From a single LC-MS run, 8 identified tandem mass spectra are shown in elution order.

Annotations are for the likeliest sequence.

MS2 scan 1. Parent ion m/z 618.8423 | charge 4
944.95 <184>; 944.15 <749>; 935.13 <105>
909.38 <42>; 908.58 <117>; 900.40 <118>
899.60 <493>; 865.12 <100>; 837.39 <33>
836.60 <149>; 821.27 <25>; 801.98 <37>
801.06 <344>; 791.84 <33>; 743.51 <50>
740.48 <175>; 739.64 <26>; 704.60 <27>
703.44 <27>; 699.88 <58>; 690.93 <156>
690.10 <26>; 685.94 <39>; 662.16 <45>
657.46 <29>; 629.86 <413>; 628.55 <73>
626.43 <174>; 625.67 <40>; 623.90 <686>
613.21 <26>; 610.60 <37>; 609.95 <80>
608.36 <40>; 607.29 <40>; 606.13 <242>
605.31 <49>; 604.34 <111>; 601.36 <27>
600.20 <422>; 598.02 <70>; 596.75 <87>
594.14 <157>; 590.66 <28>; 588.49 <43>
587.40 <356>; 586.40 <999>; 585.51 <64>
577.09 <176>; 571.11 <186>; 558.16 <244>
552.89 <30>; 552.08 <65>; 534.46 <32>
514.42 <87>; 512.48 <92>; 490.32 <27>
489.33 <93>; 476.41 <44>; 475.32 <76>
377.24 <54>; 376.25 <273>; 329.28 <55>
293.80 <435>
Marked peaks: y3^2 293.80, y1 376.25, y1 M+1 377.24, y2 489.33, y2 M+1 490.32, b5^2 514.42, b6^2 571.11, y3 586.40, y4 657.46, b8^2 685.94, b9^2 743.51, b10^2 801.06, b11^2 836.60, b12^2 865.12, b13-H2O^2 899.60, b13^2 908.58, b14^2 944.15
Top candidate: [TMT6plex]-K[TMT6plex]PEDVLDDDDAGSAPLK[TMT6plex] 99%
Theoretical neutral mass: 2471.3364 Da
From protein: Basigin (BSG, P35613)
Organism: Homo sapiens
Observed mass: 2471.340 Da

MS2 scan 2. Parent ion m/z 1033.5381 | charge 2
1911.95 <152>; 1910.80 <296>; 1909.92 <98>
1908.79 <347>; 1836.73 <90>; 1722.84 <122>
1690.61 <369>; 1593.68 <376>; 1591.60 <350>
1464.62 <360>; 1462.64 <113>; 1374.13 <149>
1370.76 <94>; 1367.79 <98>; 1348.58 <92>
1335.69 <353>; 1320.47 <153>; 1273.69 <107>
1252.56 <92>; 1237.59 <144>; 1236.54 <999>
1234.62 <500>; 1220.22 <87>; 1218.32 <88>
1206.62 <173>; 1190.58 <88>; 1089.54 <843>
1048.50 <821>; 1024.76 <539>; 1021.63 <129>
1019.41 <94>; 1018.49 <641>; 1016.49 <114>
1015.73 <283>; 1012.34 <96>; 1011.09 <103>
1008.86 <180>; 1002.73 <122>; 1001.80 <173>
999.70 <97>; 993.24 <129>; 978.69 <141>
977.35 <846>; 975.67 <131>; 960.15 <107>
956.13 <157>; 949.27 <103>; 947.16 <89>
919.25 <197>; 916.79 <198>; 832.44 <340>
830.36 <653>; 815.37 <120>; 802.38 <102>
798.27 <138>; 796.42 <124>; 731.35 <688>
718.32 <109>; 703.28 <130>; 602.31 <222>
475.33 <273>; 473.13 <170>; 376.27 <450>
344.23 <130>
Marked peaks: b1 344.23, y1 376.27, b2 473.13, y2 475.33, b3 602.31, a4 703.28, y4 718.32, b4 731.35, a5 802.38, y5-NH3 815.37, b5 830.36, y5 832.44, b6 977.35, y6 1018.49, y6 M+1 1019.41, precursor-H2O^2 1024.76, b7 1048.50, y7 1089.54, b8 1234.62, y8 1236.54, y8 M+1 1237.59, y9 1335.69, b9 1348.58, b10 1462.64, y10 1464.62, b11 1591.60, y11 1593.68, b12 1690.61, y12 1722.84
Top candidate: [TMT6plex]-NEEEVFAWNNEVK[TMT6plex] 99%
Theoretical neutral mass: 2065.0522 Da
From protein: Alpha-aminoadipic semialdehyde dehydrogenase (ALDH7A1, P49419)
Organism: Homo sapiens
Observed mass: 2065.062 Da

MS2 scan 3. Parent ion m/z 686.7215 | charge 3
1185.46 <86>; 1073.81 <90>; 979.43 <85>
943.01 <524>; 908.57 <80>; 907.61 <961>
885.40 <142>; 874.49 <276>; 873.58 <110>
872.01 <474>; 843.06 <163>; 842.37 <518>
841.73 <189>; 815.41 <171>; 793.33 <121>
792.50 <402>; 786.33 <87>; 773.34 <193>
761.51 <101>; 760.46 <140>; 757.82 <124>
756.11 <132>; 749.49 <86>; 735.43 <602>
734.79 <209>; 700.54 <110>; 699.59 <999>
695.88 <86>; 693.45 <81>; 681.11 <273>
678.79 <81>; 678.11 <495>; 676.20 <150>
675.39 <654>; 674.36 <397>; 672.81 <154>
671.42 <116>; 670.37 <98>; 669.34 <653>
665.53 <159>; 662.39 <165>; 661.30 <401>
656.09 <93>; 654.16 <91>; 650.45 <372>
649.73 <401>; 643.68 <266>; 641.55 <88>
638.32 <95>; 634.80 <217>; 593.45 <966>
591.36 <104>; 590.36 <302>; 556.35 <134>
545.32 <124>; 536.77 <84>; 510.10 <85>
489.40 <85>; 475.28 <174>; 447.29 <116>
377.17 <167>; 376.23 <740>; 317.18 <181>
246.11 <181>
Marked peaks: a1 317.18, y1 376.23, y1 M+1 377.17, y2 475.28, b7^2 536.77, y3 590.36, y3 M+1 591.36, b8^2 593.45, b9^2 649.73, y4 661.30, y4 M+1 662.39, b10^2 699.59, b11^2 734.79, y5 760.46, b12^2 792.50, b13^2 842.37, y6 873.58, b8 1185.46
Top candidate: [TMT6plex]-DIQDENQLLVADVK[TMT6plex] 90%
Theoretical neutral mass: 2057.1410 Da
From protein: Syntaxin-11 (STX11, O75558)
Organism: Homo sapiens
Observed mass: 2057.143 Da

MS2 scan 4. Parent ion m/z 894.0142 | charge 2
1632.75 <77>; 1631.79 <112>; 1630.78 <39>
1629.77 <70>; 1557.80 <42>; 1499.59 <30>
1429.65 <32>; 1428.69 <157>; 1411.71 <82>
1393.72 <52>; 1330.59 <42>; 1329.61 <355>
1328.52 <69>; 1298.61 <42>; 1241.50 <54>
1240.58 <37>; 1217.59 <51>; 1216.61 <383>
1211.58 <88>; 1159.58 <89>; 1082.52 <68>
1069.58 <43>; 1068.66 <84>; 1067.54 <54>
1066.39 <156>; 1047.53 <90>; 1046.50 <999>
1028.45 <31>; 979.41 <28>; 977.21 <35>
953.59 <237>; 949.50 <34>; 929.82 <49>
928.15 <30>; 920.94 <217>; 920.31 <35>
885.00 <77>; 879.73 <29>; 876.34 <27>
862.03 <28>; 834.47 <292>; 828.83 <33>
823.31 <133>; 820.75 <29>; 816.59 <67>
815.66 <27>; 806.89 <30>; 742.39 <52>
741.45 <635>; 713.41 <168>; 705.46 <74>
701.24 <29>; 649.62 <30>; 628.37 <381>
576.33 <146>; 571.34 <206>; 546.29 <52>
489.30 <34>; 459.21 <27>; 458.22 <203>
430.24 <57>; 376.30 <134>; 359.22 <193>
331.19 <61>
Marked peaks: a1 331.19, b1 359.22, y1 376.30, a2 430.24, b2 458.22, b2 M+1 459.21, y2 489.30, b3 571.34, y3 576.33, b4 628.37, y4 705.46, a5 713.41, b5 741.45, b5 M+1 742.39, y5 834.47, precursor-H2O^2 885.00, y6 949.50, b7 953.59, y7-H2O 1028.45, y7 1046.50, y7 M+1 1047.53, b8 1082.52, y8 1159.58, b9 1211.58, y9 1216.61, y9 M+1 1217.59, b10 1298.61, y10 1329.61, y10 M+1 1330.59, b11-H2O 1393.72, b11 1411.71, y11 1428.69, y11 M+1 1429.65
Top candidate: [TMT6plex]-EVLGLPDEESIK[TMT6plex] 99%
Theoretical neutral mass: 1786.0130 Da
From protein: ABC-type organic anion transporter ABCA8 (ABCA8, O94911)
Organism: Homo sapiens
Observed mass: 1786.014 Da

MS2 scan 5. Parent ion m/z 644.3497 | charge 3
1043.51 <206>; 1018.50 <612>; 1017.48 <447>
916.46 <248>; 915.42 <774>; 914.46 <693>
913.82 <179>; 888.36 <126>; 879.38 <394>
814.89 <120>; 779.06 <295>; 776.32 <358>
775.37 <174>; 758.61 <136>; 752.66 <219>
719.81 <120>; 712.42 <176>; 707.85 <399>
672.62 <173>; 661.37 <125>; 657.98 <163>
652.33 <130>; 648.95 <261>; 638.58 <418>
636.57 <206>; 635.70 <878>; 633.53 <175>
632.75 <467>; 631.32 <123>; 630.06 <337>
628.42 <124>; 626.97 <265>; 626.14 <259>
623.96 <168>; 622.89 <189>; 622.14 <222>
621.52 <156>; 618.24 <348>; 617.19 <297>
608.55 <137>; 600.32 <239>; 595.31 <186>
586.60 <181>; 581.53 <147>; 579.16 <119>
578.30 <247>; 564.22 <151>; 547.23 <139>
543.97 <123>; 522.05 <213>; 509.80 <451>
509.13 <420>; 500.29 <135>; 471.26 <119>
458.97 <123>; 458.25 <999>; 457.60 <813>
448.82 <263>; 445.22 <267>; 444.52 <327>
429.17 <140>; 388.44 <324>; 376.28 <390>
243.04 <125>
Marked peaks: y8^2 458.25, y4-H2O or b7-H2O^2 500.29, b7^2 509.13, b3 547.23, b9^2 608.55, y5 617.19, precursor-H2O^3 638.58, b10-H2O^2 648.95, b10^2 657.98, b11^2 707.85, b5 775.37, b14^2 879.38, b6 888.36, y8 914.46, b7 1017.48, y9 1043.51
Top candidate: [TMT6plex]-AVM[Oxidation]IDLEPTVVDEVR 90%
Theoretical neutral mass: 1930.0284 Da
From protein: Tubulin alpha-8 chain (TUBA8, Q9NY65)
Organism: Homo sapiens
Observed mass: 1930.027 Da

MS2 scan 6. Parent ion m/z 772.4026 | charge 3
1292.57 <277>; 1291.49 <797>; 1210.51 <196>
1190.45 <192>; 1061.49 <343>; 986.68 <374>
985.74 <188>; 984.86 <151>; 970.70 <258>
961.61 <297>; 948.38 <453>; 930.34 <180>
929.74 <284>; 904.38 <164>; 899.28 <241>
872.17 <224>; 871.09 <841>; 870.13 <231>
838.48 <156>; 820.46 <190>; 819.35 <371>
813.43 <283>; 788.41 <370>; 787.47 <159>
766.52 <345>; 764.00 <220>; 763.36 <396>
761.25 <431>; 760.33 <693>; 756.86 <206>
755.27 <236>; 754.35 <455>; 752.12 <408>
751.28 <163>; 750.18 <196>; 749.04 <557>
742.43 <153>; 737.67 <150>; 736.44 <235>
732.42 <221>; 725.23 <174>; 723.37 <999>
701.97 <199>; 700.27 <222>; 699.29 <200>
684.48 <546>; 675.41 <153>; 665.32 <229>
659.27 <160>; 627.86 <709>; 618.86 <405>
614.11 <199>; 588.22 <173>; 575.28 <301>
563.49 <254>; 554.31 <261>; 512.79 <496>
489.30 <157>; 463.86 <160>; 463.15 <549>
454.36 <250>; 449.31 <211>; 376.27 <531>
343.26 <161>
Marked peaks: b1 343.26, b7^2 463.15, b8^2 512.79, b9-H2O^2 554.31, b9^2 563.49, y5 575.28, b10^2 627.86, b11-H2O^2 675.41, b11^2 684.48, b12^2 749.04, precursor-H2O^3 766.52, b6 788.41, b13^2 813.43, y7 819.35, y7 M+1 820.46, b14^2 871.09, y8-H2O 930.34, y8 948.38, b16^2 984.86, y9 1061.49, y10 1190.45, y11 1291.49, y11 M+1 1292.57
Top candidate: [TMT6plex]-LASLSSHVTELEEDLDTAR 99%
Theoretical neutral mass: 2314.1855 Da
From protein: Liprin-alpha-1 (PPFIA1, Q13136)
Organism: Homo sapiens
Observed mass: 2314.186 Da

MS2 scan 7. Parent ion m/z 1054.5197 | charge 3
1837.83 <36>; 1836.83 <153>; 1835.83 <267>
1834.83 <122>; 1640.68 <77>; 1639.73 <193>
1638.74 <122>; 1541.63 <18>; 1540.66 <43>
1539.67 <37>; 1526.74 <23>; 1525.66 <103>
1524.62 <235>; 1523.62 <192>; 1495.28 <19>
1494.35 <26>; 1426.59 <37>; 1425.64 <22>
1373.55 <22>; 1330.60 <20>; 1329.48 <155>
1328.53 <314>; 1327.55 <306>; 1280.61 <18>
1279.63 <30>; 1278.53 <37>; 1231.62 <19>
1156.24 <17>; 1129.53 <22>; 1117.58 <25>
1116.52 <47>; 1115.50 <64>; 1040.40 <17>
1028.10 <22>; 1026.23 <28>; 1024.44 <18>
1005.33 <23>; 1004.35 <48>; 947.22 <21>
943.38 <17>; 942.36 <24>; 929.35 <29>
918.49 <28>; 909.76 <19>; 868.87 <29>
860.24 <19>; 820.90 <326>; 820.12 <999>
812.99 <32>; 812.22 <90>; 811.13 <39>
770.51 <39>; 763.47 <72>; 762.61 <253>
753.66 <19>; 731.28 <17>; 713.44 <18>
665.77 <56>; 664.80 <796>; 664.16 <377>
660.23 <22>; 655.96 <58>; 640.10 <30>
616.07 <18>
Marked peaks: y5 660.23, y12^2 664.80, y6 731.28, y14^2 762.61, y15^2 812.22, b12^2 820.12, y17^2 942.36, y8 947.22, y9 1004.35, y9 M+1 1005.33, b8 1115.50, b8 M+1 1116.52, b9 1278.53, b9 M+1 1279.63, y12 1327.55, y12 M+1 1328.53, b10 1425.64, y13 1426.59, b25^2 1494.35, y14 1523.62, b11 1539.67, b11 M+1 1540.66, b12 1638.74, b14 1834.83
Top candidate: [TMT6plex]-LLSQEEGEYFNVPVPPEGSEANEELR 99%
Theoretical neutral mass: 3160.5403 Da
From protein: Protein kinase C beta type (PRKCB, P05771)
Organism: Homo sapiens
Observed mass: 3160.537 Da

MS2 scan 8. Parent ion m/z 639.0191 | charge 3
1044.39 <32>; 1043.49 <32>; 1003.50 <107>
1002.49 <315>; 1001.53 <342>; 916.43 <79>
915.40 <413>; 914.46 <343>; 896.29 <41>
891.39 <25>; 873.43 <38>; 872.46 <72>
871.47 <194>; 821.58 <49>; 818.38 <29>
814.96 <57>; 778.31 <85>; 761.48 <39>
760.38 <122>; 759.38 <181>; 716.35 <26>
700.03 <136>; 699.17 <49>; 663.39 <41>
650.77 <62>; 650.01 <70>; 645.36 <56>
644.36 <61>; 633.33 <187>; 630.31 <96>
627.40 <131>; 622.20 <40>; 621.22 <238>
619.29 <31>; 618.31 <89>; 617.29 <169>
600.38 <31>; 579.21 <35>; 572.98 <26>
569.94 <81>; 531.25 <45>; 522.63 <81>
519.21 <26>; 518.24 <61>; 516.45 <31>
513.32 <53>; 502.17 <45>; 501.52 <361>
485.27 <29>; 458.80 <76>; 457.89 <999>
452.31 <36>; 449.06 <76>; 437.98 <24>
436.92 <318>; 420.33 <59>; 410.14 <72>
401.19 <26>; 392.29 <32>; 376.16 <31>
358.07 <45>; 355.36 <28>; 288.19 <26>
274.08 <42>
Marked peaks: y2 274.08, b6^2 436.92, y8^2 457.89, b7^2 501.52, y4 518.24, y4 M+1 519.21, y9^2 522.63, b3 531.25, y10-H2O^2 569.94, y5 617.29, y5 M+1 618.31, y11-H2O^2 627.40, precursor-H2O^3 633.33, b4 644.36, y6 716.35, b5 759.38, y8 914.46, b7 1001.53, y9 1043.49
Top candidate: [TMT6plex]-AVMIDLEPTVVDEVR 99%
Theoretical neutral mass: 1914.0335 Da
From protein: Tubulin alpha-8 chain (TUBA8, Q9NY65)
Organism: Homo sapiens
Observed mass: 1914.035 Da

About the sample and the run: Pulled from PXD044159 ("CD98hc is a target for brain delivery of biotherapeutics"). Species of origin: Homo sapiens. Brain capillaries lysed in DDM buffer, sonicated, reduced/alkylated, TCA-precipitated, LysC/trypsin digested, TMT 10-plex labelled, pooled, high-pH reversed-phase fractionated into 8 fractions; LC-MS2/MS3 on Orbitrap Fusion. Proteins were proteolysed with trypsin. Fragmentation was carried out by CID, with Orbitrap Fusion as the instrument. Fragment tolerance: 0.5 m/z.